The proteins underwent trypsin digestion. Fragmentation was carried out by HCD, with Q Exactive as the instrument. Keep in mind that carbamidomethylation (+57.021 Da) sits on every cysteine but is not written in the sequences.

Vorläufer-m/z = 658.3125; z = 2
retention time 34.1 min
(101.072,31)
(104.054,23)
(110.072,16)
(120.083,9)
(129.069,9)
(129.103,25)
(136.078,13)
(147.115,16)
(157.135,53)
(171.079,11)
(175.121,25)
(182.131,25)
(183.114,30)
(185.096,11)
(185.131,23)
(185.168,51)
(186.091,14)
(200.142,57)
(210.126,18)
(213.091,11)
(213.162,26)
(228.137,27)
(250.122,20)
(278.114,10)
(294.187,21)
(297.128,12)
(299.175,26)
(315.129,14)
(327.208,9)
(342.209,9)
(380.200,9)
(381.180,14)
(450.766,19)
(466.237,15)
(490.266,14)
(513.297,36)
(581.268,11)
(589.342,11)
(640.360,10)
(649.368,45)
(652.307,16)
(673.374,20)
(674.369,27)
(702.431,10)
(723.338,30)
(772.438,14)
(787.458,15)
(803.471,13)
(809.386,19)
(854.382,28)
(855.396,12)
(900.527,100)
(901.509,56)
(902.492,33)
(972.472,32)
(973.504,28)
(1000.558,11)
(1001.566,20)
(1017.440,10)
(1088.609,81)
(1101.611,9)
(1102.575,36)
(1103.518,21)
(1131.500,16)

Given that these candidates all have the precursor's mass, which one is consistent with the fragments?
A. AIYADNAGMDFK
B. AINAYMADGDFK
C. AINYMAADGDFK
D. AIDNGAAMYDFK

Answer: C

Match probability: 99%
Fragment matches:
immonium M	104.05
immonium F	120.08
y1-H2O	129.10
immonium Y	136.08
y1	147.12
a2	157.14
b2	185.13
y2	294.19
b3	299.18
y4	466.24
y5	581.27
y6	652.31
y7	723.34
y8	854.38
y9	1017.44
y10	1131.50